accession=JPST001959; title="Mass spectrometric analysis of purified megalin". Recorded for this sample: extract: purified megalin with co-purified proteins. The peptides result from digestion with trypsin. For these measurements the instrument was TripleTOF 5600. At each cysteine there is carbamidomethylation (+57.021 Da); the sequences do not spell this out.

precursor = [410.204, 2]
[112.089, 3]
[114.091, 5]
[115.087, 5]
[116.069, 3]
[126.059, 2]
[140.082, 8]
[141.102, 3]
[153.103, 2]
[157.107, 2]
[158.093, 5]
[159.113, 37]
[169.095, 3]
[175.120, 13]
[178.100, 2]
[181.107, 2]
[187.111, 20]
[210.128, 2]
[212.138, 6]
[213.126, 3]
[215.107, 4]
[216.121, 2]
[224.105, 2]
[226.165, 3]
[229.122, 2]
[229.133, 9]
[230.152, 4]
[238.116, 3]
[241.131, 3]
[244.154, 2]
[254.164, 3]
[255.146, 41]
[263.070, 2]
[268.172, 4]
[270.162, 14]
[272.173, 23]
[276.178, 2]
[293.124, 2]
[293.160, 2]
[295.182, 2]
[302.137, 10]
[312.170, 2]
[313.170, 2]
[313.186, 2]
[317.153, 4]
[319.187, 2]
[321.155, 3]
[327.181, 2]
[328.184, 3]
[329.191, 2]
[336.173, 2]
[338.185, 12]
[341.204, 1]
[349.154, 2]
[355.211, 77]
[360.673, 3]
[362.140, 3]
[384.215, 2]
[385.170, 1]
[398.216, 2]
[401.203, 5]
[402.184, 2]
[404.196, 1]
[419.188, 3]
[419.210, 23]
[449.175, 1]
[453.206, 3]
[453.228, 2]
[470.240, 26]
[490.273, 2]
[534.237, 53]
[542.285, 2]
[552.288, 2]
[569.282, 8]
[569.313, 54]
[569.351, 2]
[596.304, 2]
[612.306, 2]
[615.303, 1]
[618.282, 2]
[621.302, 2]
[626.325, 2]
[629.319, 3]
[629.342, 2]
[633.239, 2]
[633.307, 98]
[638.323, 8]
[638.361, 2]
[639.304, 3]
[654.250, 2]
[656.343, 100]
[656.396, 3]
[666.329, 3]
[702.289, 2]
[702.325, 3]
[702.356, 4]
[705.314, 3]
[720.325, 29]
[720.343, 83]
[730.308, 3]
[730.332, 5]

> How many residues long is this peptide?
It has 7 residues.

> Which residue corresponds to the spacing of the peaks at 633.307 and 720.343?
The residue matching the gap of 87.036 is serine (S), residue mass 87.032.

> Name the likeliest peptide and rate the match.
1. VSVDM[Oxidation]PR, firm

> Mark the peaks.
112.089 → immonium R-NH3
158.093 → y1-NH3
159.113 → a2
175.120 → y1
187.111 → b2
254.164 → y2-H2O
255.146 → y2-NH3
263.070 → internal-DM[Oxidation]
272.173 → y2
302.137 → internal-SVD
317.153 → y5++
355.211 → y3-CH4SO
360.673 → y6++
362.140 → internal-VDM[Oxidation]
401.203 → b4
402.184 → y3-NH3
419.210 → y3
449.175 → internal-SVDM[Oxidation]
470.240 → y4-CH4SO
534.237 → y4
633.307 → y5
656.343 → y6-CH4SO
702.325 → y6-H2O
720.343 → y6

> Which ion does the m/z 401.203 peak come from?
Ion b4 is the peak at m/z 401.203: the first 4 residues (VSVD), charge 1+.

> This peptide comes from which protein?
Low-density lipoprotein receptor-related protein 2 (Lrp2, P98158, Rattus norvegicus), residues 2188 to 2194 (other genes whose proteins hold it: 1).